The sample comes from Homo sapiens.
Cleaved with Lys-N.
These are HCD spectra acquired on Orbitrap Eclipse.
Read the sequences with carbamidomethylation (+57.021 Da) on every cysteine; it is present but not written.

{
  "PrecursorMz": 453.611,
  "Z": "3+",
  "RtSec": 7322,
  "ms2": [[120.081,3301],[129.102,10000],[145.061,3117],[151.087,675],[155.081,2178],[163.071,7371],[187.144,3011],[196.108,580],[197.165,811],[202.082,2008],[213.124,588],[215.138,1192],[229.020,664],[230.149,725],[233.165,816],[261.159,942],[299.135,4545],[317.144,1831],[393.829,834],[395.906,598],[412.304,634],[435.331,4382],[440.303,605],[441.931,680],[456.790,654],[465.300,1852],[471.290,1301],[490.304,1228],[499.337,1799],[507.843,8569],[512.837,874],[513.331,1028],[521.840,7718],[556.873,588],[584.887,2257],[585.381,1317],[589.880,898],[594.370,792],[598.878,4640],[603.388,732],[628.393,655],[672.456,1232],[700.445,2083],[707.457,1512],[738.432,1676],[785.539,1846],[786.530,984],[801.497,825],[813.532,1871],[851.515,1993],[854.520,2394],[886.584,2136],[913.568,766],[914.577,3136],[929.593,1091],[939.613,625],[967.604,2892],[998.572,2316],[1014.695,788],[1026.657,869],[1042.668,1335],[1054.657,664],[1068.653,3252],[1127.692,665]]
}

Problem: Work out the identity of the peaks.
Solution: 163.071 = y2+ +SG | 317.144 = y4+ +PG | 230.149 = b2+ +KT | 490.304 = b4+ +LF | 603.388 = b5+ +I | 929.593 = b8+ +LRG | 465.300 = b8++ | 1042.668 = b9+ +L | 521.840 = b9++ | 598.878 = b11++ +PG | 145.061 = y2-H2O+ | 202.082 = y3-H2O+ | 299.135 = y4-H2O+ | 738.432 = y8-H2O+ | 851.515 = y9-H2O+ | 998.572 = y10-H2O+ | 213.124 = b2-NH3+ | 585.381 = b5-H2O+ | 456.790 = b8-NH3++ | 512.837 = b9-H2O++ | 513.331 = b9-NH3++ | 589.880 = b11-H2O++ | 155.081 = internal PG | 187.144 = internal TL-CO | 215.138 = internal TL | 233.165 = internal LF-CO | 261.159 = internal LF | 120.081 = imm F

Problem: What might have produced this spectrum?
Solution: KTLFILRGLPGSG
Posterior probability: 0.99

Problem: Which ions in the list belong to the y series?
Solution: y2 and y4.

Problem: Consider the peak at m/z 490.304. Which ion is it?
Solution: m/z 490.304 corresponds to b4+, i.e. the first 4 residues (KTLF), charge 1+.

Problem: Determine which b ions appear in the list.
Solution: b2, b4, b5, b8, b9 and b11.

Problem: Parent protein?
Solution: 2',3'-cyclic-nucleotide 3'-phosphodiesterase (CNP, P09543), residues 50 to 62.